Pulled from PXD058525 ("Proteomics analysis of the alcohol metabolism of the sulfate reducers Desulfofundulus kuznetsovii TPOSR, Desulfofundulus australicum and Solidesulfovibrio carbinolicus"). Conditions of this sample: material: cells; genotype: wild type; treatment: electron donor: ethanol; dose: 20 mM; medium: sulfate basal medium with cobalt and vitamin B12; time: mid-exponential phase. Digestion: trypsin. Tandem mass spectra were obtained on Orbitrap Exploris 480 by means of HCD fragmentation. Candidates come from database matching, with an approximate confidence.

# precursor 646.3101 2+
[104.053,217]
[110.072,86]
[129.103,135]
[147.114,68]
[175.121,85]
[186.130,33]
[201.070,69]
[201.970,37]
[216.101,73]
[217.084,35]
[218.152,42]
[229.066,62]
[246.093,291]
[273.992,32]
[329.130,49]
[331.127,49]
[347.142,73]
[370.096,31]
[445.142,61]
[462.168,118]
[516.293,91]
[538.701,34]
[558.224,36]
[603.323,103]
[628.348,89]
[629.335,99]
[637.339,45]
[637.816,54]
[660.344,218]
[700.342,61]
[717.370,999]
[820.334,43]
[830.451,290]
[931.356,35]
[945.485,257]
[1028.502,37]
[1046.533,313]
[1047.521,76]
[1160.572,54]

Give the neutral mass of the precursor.
It is 1290.606 Da, since (m/z − 1.00728) × 2 gives that value.

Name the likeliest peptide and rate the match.
MNTDLGGSGGNLR, 99%

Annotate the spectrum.
imm M 104.053
y1 175.121
internal-NT 216.101
internal-TD 217.084
b2-NH3 229.066
b2 246.093
b3-H2O 329.130
internal-NTD 331.127
b3 347.142
b4-NH3 445.142
b4 462.168
y5 516.293
b5-NH3 558.224
y6 603.323
y7 660.344
y8-NH3 700.342
y8 717.370
y9 830.451
y10 945.485
y11-H2O 1028.502
y11 1046.533
y12 1160.572

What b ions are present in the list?
b2, b3 and b4.

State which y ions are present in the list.
y1, y5, y6, y7, y8, y9, y10, y11 and y12.

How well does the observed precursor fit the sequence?
The error is +5.4 ppm relative to the theoretical m/z of 646.3066.